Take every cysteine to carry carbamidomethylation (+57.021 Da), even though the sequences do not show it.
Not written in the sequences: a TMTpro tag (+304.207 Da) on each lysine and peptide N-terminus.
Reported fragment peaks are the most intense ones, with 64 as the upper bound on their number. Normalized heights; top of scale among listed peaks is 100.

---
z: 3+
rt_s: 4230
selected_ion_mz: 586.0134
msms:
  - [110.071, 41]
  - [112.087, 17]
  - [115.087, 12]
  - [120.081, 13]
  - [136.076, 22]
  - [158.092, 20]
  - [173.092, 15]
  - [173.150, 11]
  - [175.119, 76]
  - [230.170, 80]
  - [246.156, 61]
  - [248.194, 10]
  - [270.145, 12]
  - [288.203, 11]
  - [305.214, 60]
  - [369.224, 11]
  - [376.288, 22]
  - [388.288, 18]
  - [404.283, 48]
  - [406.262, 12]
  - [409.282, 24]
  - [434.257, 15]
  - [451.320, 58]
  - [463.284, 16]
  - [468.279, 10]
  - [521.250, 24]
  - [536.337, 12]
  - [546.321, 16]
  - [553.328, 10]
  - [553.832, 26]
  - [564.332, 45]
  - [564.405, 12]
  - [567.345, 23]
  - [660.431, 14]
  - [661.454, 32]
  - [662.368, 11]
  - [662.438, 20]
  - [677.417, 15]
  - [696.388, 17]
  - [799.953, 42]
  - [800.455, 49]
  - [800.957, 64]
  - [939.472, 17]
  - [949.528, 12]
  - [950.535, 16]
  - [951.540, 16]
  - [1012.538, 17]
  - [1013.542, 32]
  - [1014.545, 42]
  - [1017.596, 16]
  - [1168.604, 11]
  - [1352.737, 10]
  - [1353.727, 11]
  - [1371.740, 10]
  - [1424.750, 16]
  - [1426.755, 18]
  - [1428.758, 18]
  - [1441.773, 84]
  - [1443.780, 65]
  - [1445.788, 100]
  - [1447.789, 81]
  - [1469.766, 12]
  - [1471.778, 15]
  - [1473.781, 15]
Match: VYEQDRPLK (prob. 99%)
Molecular formula: C67[13C]14H132N16[15N]4O22
Monoisotopic mass: 1755.0176 Da
Share of listed intensity explained: 21%
Protein: Phosphatidylethanolamine-binding protein 1 (PEBP1, P30086)
Position in protein: 124-132
Cleavage: one end was not made by the enzyme
Residues whose order the peaks leave open: Q4-D5
What each peak is:
imm(R-NH3)	112.087
imm(Y)	136.076
intact tag	305.214
a1	376.288
b1	404.283
y4^2	409.282
y1	451.320
y2	564.405
b2	567.345
y3	661.454
b3	696.388
b5	939.472
y8	1352.737

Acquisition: Sample origin: Homo sapiens. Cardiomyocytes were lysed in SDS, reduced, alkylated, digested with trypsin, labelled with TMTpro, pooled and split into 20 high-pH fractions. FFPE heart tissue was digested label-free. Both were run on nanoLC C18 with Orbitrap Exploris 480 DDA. Proteins were subjected to digestion with trypsin. The mass spectrometer used was Orbitrap Exploris 480, with HCD as the fragmentation method.